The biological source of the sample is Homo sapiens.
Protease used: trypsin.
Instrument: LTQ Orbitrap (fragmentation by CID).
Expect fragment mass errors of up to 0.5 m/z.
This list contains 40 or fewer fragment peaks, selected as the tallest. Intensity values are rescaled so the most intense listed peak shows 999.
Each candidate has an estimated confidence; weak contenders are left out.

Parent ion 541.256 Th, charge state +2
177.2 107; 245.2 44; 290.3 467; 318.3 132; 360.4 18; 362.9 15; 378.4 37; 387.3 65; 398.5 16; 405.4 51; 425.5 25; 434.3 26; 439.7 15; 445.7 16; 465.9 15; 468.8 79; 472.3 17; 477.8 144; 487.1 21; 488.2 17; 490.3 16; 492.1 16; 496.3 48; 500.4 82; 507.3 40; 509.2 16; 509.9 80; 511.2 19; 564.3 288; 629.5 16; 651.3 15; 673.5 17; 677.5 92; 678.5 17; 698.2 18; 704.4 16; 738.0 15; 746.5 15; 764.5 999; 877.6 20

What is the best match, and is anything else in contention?
[Carbamidomethyl]-FISLGEAC[Carbamidomethyl]K (probable)

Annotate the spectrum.
- y7, 764.5
- a2, 290.3
- y5, 564.3
- b2, 318.3
- a1, 177.2
- y6, 677.5
- b4-H2O, 500.4
- b3-H2O, 387.3
- b3, 405.4
- y4-H2O²⁺, 245.2
- y4, 507.3
- y3, 378.4
- y6+i, 678.5

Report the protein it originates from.
Complement C3 (C3, P01024), residues 713 to 721.